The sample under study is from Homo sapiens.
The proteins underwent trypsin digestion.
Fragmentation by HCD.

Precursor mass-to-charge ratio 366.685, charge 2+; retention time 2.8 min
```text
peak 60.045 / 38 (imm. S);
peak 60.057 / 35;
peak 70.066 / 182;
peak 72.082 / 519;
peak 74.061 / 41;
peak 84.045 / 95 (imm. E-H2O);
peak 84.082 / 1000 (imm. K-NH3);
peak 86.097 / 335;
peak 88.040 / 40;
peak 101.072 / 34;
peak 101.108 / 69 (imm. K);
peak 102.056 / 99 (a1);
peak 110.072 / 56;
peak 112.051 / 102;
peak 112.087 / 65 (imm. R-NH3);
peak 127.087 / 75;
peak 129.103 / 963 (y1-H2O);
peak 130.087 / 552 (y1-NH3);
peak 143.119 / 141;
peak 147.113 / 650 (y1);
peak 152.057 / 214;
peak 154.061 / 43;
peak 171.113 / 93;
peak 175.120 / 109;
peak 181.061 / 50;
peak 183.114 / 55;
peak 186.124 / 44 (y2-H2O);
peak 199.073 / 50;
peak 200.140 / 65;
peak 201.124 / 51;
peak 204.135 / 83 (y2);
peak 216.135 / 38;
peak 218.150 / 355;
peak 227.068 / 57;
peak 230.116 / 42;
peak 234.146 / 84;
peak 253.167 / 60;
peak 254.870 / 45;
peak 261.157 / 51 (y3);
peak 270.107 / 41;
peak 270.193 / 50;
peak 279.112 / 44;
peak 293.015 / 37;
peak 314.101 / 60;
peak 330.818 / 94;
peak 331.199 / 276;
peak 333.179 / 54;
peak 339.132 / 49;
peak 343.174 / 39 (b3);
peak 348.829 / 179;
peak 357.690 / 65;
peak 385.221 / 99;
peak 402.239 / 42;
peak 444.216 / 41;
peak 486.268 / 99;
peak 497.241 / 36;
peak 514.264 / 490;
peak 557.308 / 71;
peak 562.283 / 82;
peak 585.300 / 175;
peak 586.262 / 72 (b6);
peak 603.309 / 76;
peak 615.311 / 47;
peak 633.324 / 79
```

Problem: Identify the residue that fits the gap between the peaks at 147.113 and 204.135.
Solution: With a residue mass of 57.021, glycine (G) matches the gap of 57.022.

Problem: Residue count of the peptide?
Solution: A total of 7 residues.

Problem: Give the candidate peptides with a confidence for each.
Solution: (ac)-SGREGGK, probability 0.99

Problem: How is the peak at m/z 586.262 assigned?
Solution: The peak at m/z 586.262 is b6: the first 6 residues (SGREGG), charge 1+.

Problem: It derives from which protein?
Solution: Translation machinery-associated protein 7 (TMA7, Q9Y2S6), residues 2 to 8.

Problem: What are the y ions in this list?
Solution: y1, y2 and y3.

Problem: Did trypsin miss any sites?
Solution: Total missed: 1 (after R3).